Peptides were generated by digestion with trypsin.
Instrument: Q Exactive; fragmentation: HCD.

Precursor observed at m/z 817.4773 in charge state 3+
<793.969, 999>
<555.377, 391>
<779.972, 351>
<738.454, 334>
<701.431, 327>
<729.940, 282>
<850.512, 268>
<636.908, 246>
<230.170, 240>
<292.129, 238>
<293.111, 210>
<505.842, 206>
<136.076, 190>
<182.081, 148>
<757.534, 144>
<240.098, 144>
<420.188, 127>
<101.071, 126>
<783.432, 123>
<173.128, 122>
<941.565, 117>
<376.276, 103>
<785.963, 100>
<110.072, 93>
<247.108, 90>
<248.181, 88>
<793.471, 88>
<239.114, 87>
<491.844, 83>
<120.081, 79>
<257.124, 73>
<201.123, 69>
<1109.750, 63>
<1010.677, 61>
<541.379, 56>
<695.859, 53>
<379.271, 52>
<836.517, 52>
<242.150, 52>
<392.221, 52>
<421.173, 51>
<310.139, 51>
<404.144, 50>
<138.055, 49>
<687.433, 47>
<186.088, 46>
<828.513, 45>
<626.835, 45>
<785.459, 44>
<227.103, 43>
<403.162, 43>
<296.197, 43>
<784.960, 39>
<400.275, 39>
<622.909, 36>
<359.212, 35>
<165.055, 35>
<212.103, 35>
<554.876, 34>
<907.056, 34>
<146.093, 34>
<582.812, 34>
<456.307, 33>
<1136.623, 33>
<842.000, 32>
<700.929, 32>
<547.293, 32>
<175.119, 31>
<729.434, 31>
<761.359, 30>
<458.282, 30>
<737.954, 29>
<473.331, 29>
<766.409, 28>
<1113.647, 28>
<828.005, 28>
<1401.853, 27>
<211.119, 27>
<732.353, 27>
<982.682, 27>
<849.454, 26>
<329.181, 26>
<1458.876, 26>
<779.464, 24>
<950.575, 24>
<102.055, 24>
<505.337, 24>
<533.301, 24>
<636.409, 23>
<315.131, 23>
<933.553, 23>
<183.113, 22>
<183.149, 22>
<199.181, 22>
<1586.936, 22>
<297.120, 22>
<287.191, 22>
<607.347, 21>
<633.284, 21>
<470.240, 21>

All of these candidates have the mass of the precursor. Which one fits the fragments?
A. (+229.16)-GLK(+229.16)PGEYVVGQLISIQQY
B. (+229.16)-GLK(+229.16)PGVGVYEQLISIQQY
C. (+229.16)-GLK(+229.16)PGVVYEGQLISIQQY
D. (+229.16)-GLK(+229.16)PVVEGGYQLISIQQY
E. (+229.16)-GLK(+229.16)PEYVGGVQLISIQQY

Selected: C, (+229.16)-GLK(+229.16)PGVVYEGQLISIQQY.

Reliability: 0.99
Fragment assignments:
- imm. Q, 101.07
- imm. E, 102.06
- imm. Y, 136.08
- internal IS-CO, 173.13
- y1, 182.08
- internal IS-H2O, 183.11
- internal GQ, 186.09
- internal IS, 201.12
- whole tag, 230.17
- internal QL, 242.15
- internal QQ, 257.12
- b1, 287.19
- y2-H2O, 292.13
- y2-NH3, 293.11
- internal EGQ-H2O, 297.12
- y2, 310.14
- internal EGQ, 315.13
- internal SIQ, 329.18
- b3^2, 379.27
- b2, 400.28
- y3-H2O, 420.19
- y3-NH3, 421.17
- b5^2, 456.31
- b6^2, 505.84
- b7^2, 555.38
- b8^2, 636.91
- b9^2, 701.43
- b10^2, 729.94
- b3, 757.53
- b11-H2O^2, 784.96
- b11-NH3^2, 785.46
- b11^2, 793.97
- b12-NH3^2, 842.00
- b12^2, 850.51
- b13^2, 907.06
- b14-H2O^2, 941.57
- b14^2, 950.58
- a6, 982.68
- b6, 1010.68
- b7, 1109.75
- b9, 1401.85
- b10, 1458.88
- b11, 1586.94